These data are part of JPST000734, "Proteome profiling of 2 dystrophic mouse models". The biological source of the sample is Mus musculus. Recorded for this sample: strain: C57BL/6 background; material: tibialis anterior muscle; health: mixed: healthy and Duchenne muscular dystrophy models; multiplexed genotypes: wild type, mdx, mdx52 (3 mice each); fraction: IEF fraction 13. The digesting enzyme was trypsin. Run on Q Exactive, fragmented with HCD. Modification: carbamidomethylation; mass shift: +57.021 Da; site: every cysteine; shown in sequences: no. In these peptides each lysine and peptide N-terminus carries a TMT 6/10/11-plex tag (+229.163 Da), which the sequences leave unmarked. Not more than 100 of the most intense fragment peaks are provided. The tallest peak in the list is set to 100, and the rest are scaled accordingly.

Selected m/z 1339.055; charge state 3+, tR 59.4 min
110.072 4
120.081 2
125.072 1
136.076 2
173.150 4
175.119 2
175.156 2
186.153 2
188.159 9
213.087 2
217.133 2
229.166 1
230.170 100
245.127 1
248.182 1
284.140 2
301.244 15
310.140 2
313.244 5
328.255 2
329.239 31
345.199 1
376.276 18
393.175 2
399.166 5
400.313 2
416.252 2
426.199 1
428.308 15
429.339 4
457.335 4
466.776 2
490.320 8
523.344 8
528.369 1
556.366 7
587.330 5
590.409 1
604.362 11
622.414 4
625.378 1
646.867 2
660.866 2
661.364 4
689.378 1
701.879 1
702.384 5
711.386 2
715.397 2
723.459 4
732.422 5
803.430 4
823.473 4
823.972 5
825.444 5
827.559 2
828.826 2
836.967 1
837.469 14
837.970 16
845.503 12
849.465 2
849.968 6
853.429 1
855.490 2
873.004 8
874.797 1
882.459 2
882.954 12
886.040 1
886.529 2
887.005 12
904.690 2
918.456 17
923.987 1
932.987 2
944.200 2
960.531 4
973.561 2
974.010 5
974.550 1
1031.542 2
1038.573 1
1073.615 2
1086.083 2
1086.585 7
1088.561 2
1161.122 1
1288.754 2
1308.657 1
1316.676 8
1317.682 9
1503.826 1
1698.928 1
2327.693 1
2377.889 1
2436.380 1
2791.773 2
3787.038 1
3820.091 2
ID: VVQCSDLGLDKVPWDFPPDTTLLDLQNNK
Conf.: secure
Molecular formula: C172[13C]12H291N40[15N]3O54S; Theoretical neutral mass: 4014.1381 Da; Share of listed intensity explained: 65%; Bond coverage: 20 of 28
Interpreted peaks:
120.081,imm F
230.170,tag ion
301.244,a1
310.140,internal-PPD
329.239,b1
376.276,y1
399.166,internal-PWD
400.313,a2
428.308,b2
490.320,y2
528.369,a3
556.366,b3
587.330,y3-17
604.362,y3
715.397,y4-17
732.422,y4
803.430,b5
837.469,b11^2+
837.970,b11^2+ M+1
845.503,y5
849.465,y13^2+
887.005,b12^2+
918.456,b6
960.531,y6
1031.542,b7
1073.615,y7
1086.083,b15^2+
1088.561,b8
1316.676,b10
1317.682,b10 M+1
1503.826,y11